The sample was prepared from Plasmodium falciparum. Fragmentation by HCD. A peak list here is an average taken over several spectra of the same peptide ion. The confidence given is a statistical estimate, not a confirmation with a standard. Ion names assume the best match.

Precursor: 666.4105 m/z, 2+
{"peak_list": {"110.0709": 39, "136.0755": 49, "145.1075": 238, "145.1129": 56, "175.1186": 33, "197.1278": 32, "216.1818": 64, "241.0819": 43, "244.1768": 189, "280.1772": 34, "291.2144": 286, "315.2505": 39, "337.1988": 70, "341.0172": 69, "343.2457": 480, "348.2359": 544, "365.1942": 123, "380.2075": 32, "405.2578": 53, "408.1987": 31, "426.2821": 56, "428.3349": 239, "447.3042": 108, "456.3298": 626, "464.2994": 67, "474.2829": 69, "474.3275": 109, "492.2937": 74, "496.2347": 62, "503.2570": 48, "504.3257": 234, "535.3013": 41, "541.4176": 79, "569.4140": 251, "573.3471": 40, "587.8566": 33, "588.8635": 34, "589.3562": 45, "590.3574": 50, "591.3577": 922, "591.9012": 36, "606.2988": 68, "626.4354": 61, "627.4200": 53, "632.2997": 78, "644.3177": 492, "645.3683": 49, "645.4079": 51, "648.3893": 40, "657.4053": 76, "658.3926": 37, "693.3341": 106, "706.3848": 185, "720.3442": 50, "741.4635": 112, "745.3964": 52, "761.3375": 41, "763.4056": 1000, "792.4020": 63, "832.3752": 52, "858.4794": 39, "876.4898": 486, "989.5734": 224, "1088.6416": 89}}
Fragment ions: 145.1075 = tag ion, 216.1818 = a1, 244.1768 = b1, 291.2144 = y1, 315.2505 = a2, 343.2457 = b2, 348.2359 = y2, 428.3349 = a3, 447.3042 = y3, 456.3298 = b3, 504.3257 = y4, 541.4176 = a4, 569.4140 = b4, 573.3471 = y5-H2O, 591.3577 = y5, 626.4354 = b5, 657.4053 = precursor-H2O^2, 706.3848 = y6, 741.4635 = b6, 745.3964 = y7-H2O, 763.4056 = y7, 858.4794 = y8-H2O, 876.4898 = y8, 989.5734 = y9, 1088.6416 = y10
Match: (+144.10)-VVLIGDSGVGK(+144.10), 0.99
Calculated mass: 1330.8064 Da